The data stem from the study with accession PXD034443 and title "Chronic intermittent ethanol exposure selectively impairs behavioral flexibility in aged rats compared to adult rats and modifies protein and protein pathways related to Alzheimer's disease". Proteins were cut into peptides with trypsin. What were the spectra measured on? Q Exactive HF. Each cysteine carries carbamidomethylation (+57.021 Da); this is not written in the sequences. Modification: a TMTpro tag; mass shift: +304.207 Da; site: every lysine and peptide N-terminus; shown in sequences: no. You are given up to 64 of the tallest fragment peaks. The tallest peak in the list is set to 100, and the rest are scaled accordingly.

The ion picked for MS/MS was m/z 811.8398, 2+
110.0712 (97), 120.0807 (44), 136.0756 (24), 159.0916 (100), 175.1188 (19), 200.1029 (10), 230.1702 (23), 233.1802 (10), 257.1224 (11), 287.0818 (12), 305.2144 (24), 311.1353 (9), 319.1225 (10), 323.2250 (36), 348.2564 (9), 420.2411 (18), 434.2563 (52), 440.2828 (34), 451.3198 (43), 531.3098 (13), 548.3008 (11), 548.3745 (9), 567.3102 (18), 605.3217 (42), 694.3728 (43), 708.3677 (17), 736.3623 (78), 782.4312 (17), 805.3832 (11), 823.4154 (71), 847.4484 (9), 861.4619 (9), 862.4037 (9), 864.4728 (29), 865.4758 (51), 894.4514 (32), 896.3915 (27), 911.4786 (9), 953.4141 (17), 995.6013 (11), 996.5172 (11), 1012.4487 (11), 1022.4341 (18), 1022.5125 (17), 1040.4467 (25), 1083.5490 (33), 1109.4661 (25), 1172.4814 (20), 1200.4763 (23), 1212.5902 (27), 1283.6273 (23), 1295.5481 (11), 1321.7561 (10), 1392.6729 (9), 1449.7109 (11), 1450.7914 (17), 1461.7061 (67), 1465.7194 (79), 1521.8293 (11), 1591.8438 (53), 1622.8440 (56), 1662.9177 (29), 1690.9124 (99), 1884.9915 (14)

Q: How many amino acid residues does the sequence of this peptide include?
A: A total of 11 residues.

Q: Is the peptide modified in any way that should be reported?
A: Modifications to report: none.

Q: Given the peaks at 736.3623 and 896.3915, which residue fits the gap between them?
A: Gap of 160.0292 observed, consistent with residue mass 160.0306 for cysteine (C) with carbamidomethylation.

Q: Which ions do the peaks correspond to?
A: 420.2411 -> b1 +D, 548.3008 -> b2 +Q, 605.3217 -> b3 +G, 736.3623 -> b4 +M, 896.3915 -> b5 +C, 953.4141 -> b6 +G, 1040.4467 -> b7 +S, 1200.4763 -> b8 +C, 1022.4341 -> b7-H2O, 708.3677 -> a4, 1012.4487 -> a7, 1172.4814 -> a8, 120.0807 -> F immonium, 159.0916 -> W immonium, 305.2144 -> tag ion

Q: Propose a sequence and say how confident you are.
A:
* DQGMCGSCWAF [99%]

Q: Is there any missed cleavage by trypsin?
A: Zero.